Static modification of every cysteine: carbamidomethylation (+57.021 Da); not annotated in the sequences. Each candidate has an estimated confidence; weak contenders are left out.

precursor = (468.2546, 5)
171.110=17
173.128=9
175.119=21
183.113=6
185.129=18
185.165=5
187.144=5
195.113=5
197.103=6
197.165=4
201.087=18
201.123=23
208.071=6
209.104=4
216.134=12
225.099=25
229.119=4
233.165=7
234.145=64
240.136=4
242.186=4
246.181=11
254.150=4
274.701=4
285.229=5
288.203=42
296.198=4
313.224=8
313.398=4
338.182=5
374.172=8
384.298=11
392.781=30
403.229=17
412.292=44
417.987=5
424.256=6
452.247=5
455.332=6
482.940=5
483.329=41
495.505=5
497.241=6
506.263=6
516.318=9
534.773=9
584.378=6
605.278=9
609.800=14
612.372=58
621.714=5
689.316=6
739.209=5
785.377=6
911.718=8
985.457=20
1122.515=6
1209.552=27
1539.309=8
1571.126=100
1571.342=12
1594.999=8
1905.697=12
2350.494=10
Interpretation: KLAVAEVALSHAEDRIEAAESK
Est. probability: 0.90
PTMs: none; Chemical formula: C100H169N29O35; Calculated mass: 2336.2336 Da; Mass error: +1.3 ppm; Share of listed intensity explained: 34%
Ions assigned: {"234.145": "y2", "612.372": "b6", "412.292": "b4", "483.329": "b5", "609.800": "y11++", "216.134": "y2-H2O", "384.298": "a4", "313.224": "b3", "233.165": "b5-H2O++", "455.332": "a5", "584.378": "a6", "338.182": "int LSH", "452.247": "y8++", "285.229": "a3", "296.198": "b3-NH3", "209.104": "y4-NH3++", "242.186": "b2"}

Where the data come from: Organism of origin: Schistosoma mansoni. The sample: material: esophageal fragment; time: adult, 45 days after mouse infection. The peptides result from digestion with trypsin.